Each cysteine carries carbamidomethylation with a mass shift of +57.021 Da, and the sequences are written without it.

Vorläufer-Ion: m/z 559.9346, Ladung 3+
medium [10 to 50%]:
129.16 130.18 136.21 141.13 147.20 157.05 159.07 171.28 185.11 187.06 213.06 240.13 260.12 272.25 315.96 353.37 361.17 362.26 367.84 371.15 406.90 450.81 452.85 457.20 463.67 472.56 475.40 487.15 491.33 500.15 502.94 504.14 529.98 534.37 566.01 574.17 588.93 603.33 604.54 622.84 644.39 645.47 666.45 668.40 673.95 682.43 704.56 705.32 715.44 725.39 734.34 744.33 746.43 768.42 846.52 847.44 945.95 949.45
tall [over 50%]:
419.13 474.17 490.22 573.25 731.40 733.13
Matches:
* ADEWKVDCAIAGSQK (very high, 99%)
Mods: only the fixed ones | Monoisotopic mass: 1676.7828 Da | Precursor error: -0.5 ppm | Matched intensity: 24% | Backbone bonds with an ion: 8 of 14 | Precursor neutral mass: 1676.782 Da
Marked peaks: 490.22 is y5, 419.13 is y4, 159.07 is Imm-W, 502.94 is b8(2+), 147.20 is y1, 603.33 is y6, 588.93 is y11(2+), 187.06 is b2, 949.45 is y9, 315.96 is b3 or b5(2+), 746.43 is y13(2+), 491.33 is y5 M+1

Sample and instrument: The biological material was derived from Methylorubrum extorquens PA1. Sample conditions: strain: PA1; material: bacterial cells. Protease used: trypsin. Which instrument and fragmentation? Orbitrap Fusion and HCD. The fragment scans are low resolution (about ±0.5 m/z).